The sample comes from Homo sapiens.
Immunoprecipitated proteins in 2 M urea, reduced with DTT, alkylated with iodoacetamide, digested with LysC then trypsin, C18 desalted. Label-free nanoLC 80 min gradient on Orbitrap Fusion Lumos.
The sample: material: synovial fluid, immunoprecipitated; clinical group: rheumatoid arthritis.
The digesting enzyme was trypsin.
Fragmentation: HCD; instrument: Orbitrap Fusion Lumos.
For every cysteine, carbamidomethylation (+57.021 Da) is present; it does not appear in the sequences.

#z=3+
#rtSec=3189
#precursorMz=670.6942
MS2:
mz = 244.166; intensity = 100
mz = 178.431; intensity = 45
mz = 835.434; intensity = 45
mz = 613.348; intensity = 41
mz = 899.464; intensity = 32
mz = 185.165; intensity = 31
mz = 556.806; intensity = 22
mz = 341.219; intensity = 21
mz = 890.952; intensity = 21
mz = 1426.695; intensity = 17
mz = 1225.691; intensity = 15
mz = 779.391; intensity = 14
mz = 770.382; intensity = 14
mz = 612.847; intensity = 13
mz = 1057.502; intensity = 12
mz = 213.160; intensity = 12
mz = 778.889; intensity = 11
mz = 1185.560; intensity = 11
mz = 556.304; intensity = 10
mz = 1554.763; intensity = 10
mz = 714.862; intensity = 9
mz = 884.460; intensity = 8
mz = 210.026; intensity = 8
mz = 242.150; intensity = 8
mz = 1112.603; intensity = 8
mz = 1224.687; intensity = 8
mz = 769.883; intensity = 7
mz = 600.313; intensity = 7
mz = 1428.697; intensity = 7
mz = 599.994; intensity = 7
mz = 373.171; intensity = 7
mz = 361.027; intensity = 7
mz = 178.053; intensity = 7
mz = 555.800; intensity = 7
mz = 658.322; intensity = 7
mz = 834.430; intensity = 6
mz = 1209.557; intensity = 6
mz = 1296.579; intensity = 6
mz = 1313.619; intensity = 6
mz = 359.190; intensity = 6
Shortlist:
- VLQLQQGDQVWVEKDPK [0.90]
PTMs: none | Monoisotopic mass: 2009.0582 Da | Error: +1.3 ppm | Share of listed intensity explained: 56% | Protein: Complement C1q subcomponent subunit A (C1QA, P02745) | Protein positions: 206-222 | Species: Homo sapiens | Specificity: one end was not made by the enzyme | Stretches of unproven order: V1-L2, Q6-K14, P16-K17
Fragment ions:
| m/z | ion |
|---|---|
| 185.17 | a2 |
| 213.16 | b2 |
| 242.15 | int. LQ |
| 244.17 | y2 |
| 341.22 | b3 |
| 359.19 | y3 |
| 373.17 | int. EKD |
| 555.80 | y9-H2O^2 |
| 714.86 | y12^2 |
| 769.88 | y13-H2O^2 |
| 770.38 | y13-NH3^2 |
| 778.89 | y13^2 |
| 779.39 | y13^2 M+1 |
| 835.43 | y14^2 |
| 884.46 | y7-NH3 |
| 890.95 | y15-NH3^2 |
| 899.46 | y15^2 |
| 1428.70 | y12 |